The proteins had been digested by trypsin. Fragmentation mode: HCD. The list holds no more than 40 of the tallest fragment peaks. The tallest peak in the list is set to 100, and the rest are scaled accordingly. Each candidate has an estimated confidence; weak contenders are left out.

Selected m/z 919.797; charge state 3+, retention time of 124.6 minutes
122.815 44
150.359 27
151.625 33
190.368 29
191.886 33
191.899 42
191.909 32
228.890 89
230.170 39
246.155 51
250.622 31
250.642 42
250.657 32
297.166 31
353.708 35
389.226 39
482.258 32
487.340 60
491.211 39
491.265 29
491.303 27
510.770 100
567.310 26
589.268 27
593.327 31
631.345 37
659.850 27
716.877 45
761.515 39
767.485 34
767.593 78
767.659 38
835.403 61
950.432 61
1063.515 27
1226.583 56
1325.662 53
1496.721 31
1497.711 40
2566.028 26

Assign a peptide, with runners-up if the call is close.
1) (tmt)-EPHLAADGLQGGGVYLDFVNNDAR [near certain, 99%]

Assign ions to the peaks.
230.170 [whole tag], 246.155 [y2], 297.166 [b3++], 353.708 [b4++], 389.226 [b5++], 482.258 [b7++], 510.770 [b8++], 567.310 [b9++], 589.268 [y5], 593.327 [b3], 631.345 [b10++], 659.850 [b11++], 716.877 [b13++], 835.403 [y7], 950.432 [y8], 1063.515 [y9], 1226.583 [y10], 1496.721 [y14]

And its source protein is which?
Alpha-glycerophosphate oxidase (glpO, A0AAP8J037), residues 152 to 175.